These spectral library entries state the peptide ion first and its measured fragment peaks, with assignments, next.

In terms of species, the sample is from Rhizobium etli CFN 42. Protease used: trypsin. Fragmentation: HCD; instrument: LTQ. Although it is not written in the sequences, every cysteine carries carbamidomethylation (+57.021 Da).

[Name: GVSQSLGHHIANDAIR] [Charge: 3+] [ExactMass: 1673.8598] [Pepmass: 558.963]
m/z | intensité | attribution
---: | ---: | ---:
110.0719 | 5 | imm H
117.1030 | 7 | 
129.1030 | 78 | a(2)
129.1112 | 3 | 
157.0980 | 22 | b(2)
161.0928 | 2 | 
171.0770 | 2 | 
173.1289 | 2 | internal SL-CO
175.1199 | 11 | y(1)
178.2591 | 11 | 
178.2692 | 7 | 
181.0616 | 4 | 
189.0876 | 3 | 
195.0883 | 3 | internal GH
198.0880 | 2 | internal SQ-H2O
199.0721 | 2 | 
201.1241 | 2 | internal SL
204.0811 | 3 | 
216.0989 | 16 | internal SQ
232.0759 | 4 | 
232.1126 | 6 | 
240.1354 | 8 | 
243.0808 | 8 | 
244.1301 | 6 | b(3)
251.1039 | 6 | 
260.1076 | 19 | 
285.1208 | 4 | internal SQS-H2O
303.1315 | 4 | internal SQS
303.1765 | 2 | 
314.1378 | 2 | 
319.1084 | 2 | 
331.1451 | 6 | 
359.2417 | 15 | y(3)
365.2185 | 5 | 
367.2101 | 2 | 
370.1743 | 3 | 
372.1357 | 2 | 
388.1842 | 2 | 
390.1461 | 2 | 
395.2056 | 3 | internal SLGH
417.2468 | 4 | 
418.1772 | 3 | 
455.2522 | 9 | y(8)^2
471.9199 | 3 | 
472.5830 | 4 | 
474.2684 | 3 | y(4)
489.2499 | 8 | 
495.2558 | 3 | 
500.7322 | 4 | 
500.9304 | 3 | 
506.9329 | 7 | y(14)^3
509.7367 | 10 | 
523.7802 | 11 | y(9)^2
530.3513 | 8 | 
532.2690 | 3 | 
534.7736 | 8 | 
547.6189 | 3 | 
552.2910 | 17 | y(10)^2
561.2661 | 2 | 
582.3019 | 3 | 
588.3132 | 9 | y(5)
608.8341 | 15 | y(11)^2
610.2957 | 5 | 
629.3279 | 24 | b(7)
643.3473 | 6 | y(12)-H2O^2
645.3474 | 2 | 
651.3238 | 3 | 
652.3500 | 63 | y(12)^2
659.3503 | 34 | y(6)
698.8607 | 2 | 
700.3646 | 10 | 
707.3724 | 6 | y(13)-H2O^2
707.8659 | 17 | y(13)-NH3^2
716.3782 | 9 | y(13)^2
719.3641 | 2 | 
729.4278 | 23 | 
733.3710 | 8 | 
742.3802 | 3 | 
747.3565 | 5 | 
750.8898 | 11 | b(15)^2
751.3891 | 13 | y(14)-NH3^2
759.8952 | 100 | y(14)^2
772.4341 | 23 | y(7)
787.3973 | 34 | 
789.3767 | 3 | 
831.5369 | 2 | 
837.3883 | 4 | 
857.4882 | 6 | 
858.4339 | 66 | 
903.4487 | 4 | b(9)
906.4220 | 2 | 
909.4938 | 26 | y(8)
918.4172 | 3 | 
928.5310 | 4 | 
1005.4560 | 6 | 
1018.4642 | 7 | 
1046.5516 | 4 | y(9)
1103.5728 | 7 | y(10)
1160.5448 | 4 | 
1303.6947 | 2 | y(12)
Probability correct: 0.99